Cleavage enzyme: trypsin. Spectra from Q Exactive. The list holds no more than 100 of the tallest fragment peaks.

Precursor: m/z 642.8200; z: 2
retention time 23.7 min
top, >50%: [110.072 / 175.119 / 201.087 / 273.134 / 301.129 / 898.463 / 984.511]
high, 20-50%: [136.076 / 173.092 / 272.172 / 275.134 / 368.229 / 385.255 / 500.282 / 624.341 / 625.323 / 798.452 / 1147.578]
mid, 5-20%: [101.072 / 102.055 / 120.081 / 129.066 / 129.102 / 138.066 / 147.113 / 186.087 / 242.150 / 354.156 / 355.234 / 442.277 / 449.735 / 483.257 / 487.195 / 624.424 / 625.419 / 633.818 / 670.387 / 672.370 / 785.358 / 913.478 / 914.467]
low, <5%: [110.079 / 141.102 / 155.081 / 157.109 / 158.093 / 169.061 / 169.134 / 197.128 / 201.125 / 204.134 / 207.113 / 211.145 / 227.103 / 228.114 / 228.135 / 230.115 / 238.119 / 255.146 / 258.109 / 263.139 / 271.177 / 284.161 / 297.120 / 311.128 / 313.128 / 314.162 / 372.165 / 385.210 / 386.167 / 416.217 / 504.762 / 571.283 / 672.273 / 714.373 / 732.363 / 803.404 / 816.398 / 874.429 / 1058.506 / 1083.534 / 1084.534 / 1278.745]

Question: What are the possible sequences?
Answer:
1. HYADQGIPVER (confidence 0.99)

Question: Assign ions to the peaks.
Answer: [(110.07, "Imm-H"), (175.12, "y1"), (301.13, "b2"), (984.51, "y9"), (273.13, "a2"), (1147.58, "y10"), (798.45, "y7"), (500.28, "y4"), (136.08, "Imm-Y"), (913.48, "y8"), (101.07, "Imm-Q"), (670.39, "y6"), (354.16, "b3-H2O"), (186.09, "QG internal"), (483.26, "y4-NH3"), (102.06, "Imm-E"), (785.36, "b7"), (487.20, "b4"), (633.82, "precursor-H2O++"), (169.13, "PV-CO internal"), (197.13, "PV internal"), (372.17, "b3"), (211.15, "IP internal"), (157.11, "y1-H2O"), (158.09, "y1-NH3"), (672.27, "b6")]
Further peaks fit a co-eluting peptide: AEGQPETEGIPR, charge 2, m/z 642.31; its peaks: b2 201.09, b3 258.11, y2 272.17, y3 385.26, b4 386.17, y4 442.28, y6 672.37, y8 898.46